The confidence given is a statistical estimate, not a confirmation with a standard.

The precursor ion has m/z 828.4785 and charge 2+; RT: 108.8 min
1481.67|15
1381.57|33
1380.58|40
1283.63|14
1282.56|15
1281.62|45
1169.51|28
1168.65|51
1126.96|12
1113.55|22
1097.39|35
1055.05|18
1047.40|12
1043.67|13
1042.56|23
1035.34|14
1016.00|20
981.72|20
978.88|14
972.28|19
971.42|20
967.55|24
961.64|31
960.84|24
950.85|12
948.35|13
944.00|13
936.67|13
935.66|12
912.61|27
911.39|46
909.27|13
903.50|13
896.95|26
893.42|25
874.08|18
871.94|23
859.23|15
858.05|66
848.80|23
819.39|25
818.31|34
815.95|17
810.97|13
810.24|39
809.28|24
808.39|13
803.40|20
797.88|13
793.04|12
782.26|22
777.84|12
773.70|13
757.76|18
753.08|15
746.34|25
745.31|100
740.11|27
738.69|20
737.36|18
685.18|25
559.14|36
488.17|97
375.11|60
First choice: EAATAVAALLWALVTR
Est. probability: 98%
Modifications: none
Chemical formula: C76H126N20O21
Theoretical neutral mass: 1654.9406 Da
Precursor mass error: +1.1 ppm
Explained intensity: 47%
Bond coverage: 10 of 15
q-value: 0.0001
Observed mass: 1654.942 Da
Order taken from the database: E1-T4, A5-V6
Marked peaks:
ion	m/z
y3	375.11
y4	488.17
y5	559.14
b8	685.18
y6	745.31
y6 M+1	746.34
b10-H2O	893.42
b10	911.39
y8	971.42
y9	1042.56
y9 M+1	1043.67
b11	1097.39
y10	1113.55
b12	1168.65
b12 M+1	1169.51
b13	1281.62
b13 M+1	1282.56
y12	1283.63
b14	1380.58
b14 M+1	1381.57
b15	1481.67

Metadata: The sample was digested using trypsin. Acquired with CID fragmentation. Expect fragment mass errors of up to 0.5 m/z.